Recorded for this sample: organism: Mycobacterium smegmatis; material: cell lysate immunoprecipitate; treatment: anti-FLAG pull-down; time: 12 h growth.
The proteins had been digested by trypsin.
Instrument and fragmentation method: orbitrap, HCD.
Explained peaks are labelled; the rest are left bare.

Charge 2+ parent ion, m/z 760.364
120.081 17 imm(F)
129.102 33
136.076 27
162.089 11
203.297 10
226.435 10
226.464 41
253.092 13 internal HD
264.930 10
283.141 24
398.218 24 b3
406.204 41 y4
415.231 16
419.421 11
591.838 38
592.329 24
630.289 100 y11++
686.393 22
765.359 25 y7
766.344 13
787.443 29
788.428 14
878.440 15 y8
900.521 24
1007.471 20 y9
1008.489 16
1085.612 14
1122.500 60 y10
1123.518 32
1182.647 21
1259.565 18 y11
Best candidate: FIHDELMLDGSSR
Conf.: 99%
PTMs: none | Formula: C65H102N18O22S | Intensity explained: 43% | Backbone bonds with an ion: 6 of 12 | Order not shown by the fragments: F1-I2, M7-D9, G10-R13